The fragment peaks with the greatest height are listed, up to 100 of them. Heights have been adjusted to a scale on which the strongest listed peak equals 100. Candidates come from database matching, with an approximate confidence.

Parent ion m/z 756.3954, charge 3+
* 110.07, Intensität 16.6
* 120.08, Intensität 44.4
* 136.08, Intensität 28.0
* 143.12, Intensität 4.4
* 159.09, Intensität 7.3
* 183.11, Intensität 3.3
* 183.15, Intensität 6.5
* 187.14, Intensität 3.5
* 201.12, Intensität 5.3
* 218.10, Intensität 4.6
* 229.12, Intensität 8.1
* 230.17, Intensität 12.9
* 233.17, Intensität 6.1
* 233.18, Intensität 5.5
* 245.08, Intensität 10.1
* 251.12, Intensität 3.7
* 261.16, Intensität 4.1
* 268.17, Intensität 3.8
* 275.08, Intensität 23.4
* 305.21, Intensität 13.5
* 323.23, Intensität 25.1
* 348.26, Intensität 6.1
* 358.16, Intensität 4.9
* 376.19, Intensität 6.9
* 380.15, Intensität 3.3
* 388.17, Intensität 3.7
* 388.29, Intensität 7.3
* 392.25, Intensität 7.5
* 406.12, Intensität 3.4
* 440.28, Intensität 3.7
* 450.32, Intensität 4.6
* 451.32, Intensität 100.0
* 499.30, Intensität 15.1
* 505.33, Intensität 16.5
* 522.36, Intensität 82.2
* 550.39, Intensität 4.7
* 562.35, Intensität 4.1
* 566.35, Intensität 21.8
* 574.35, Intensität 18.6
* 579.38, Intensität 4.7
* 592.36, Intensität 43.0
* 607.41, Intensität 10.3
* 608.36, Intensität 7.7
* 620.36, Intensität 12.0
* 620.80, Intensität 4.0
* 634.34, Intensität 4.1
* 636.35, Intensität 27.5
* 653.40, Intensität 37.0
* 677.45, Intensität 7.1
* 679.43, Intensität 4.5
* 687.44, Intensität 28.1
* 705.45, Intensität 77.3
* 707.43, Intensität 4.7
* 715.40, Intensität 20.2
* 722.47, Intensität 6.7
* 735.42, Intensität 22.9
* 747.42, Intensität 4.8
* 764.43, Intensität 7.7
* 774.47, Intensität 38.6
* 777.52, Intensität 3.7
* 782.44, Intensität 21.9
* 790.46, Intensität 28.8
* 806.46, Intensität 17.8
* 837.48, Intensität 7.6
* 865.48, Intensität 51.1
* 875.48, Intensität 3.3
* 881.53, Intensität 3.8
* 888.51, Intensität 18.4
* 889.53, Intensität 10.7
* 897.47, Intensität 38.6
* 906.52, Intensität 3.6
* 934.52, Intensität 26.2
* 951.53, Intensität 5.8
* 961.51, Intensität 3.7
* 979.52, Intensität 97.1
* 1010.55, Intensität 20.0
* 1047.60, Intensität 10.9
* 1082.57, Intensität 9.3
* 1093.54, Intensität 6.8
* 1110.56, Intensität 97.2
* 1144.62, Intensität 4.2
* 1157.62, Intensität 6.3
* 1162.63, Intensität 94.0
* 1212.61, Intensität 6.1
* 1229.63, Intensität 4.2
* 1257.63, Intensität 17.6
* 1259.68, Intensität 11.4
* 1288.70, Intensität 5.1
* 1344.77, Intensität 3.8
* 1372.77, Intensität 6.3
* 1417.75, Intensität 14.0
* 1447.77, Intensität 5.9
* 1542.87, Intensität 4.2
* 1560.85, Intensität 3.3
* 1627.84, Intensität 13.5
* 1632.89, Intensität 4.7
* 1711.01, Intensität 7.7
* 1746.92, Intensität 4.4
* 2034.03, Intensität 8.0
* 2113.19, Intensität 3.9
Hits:
  [+304.2071]-SLSLC[+57.0215]NMFLDEMAK[+304.2071] [firm, 99%]
PTMs: a TMTpro tag on the N-terminus, carbamidomethylation on C5 and a TMTpro tag on K14
Monoisotopic mass: 2266.1657 Da
Bonds covered: 13 of 13
Organism: Rattus norvegicus
Precursor neutral mass: 2266.164 Da
Order not fixed by the main ion series: none
Matched peaks: 120.08: imm F, 183.11: internal LS-H2O, 201.12: internal LS, 229.12: internal LD, 233.17: internal FL-CO, 245.08: internal DE, 261.16: internal FL, 275.08: internal C[+57.0215]N, 305.21: tag ion, 358.16: internal LDE, 376.19: internal FLD, 388.17: internal LC[+57.0215]N, 392.25: b1, 406.12: internal C[+57.0215]NM, 451.32: y1, 505.33: b2, 522.36: y2, 574.35: b3-H2O, 592.36: b3, 653.40: y3, 677.45: a4, 687.44: b4-H2O, 705.45: b4, 764.43: y4-H2O, 782.44: y4, 837.48: a5, 865.48: b5, 897.47: y5, 951.53: a6, 961.51: b6-H2O, 979.52: b6, 1010.55: y6, 1082.57: a7, 1093.54: b7-NH3, 1110.56: b7, 1157.62: y7, 1229.63: a8, 1257.63: b8

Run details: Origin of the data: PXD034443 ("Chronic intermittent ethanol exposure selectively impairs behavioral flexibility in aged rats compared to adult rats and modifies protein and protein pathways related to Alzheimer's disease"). Species of origin: Rattus norvegicus. Recorded for this sample: material: hippocampus; time: young adult (8 weeks old at start); tmt mix: ethanol gavage and water gavage rats; fraction: 12. The protease here was trypsin. The mass spectrometer was Q Exactive HF.